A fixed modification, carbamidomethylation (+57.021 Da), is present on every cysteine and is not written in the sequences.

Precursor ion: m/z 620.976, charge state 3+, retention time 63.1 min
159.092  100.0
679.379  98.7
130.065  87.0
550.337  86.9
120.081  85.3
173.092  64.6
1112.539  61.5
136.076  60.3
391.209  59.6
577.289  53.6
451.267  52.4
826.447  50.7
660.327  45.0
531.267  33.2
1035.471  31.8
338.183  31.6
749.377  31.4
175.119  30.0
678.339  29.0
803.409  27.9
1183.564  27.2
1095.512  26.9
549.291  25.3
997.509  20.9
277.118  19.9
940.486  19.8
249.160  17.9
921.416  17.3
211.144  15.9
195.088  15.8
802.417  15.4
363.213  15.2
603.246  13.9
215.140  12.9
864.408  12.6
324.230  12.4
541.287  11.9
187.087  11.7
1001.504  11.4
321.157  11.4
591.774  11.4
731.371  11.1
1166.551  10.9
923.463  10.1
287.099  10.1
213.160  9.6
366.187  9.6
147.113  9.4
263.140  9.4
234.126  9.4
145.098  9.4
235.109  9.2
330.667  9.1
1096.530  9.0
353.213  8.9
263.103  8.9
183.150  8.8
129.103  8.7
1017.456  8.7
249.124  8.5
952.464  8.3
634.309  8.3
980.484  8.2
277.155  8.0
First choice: HGPVWTADGNFEVLYR, probability 0.90
Chemical formula: C86H121N23O24; Bonds covered: 13 of 15; Protein match: DNA, SC038 (AO090038000258, Q2U2Z5); Species: Aspergillus oryzae; Stretches of unproven order: H1-G2, P3-V4
Annotated peaks: [(159.092, "imm(W)"), (679.379, "y5"), (550.337, "y4"), (120.081, "imm(F)"), (173.092, "int TA"), (1112.539, "y9"), (136.076, "imm(Y)"), (391.209, "b4"), (577.289, "b5"), (451.267, "y3"), (826.447, "y6"), (660.327, "b6-H2O"), (1035.471, "b10"), (338.183, "y2"), (749.377, "b7"), (175.119, "y1"), (678.339, "b6"), (1183.564, "y10"), (1095.512, "y9-NH3"), (549.291, "a5"), (997.509, "y8"), (277.118, "int FE"), (940.486, "y7"), (249.160, "int LY-CO"), (921.416, "b9"), (195.088, "b2"), (363.213, "a4"), (864.408, "b8"), (321.157, "y2-NH3"), (591.774, "b11 2+"), (731.371, "b7-H2O"), (1166.551, "y10-NH3"), (923.463, "y7-NH3"), (287.099, "int DGN"), (213.160, "int VL"), (366.187, "b7-H2O 2+"), (145.098, "int TA-CO"), (330.667, "b6-H2O 2+"), (1017.456, "b10-H2O"), (249.124, "int FE-CO"), (634.309, "y11-NH3 2+"), (980.484, "y8-NH3"), (277.155, "int LY")]

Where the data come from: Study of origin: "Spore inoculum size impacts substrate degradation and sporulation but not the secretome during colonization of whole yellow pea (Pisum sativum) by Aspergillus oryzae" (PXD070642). The study covers Lathyrus oleraceus and Aspergillus oryzae RIB40. Proteins were subjected to digestion with trypsin. The instrument in this experiment was Orbitrap Exploris 480.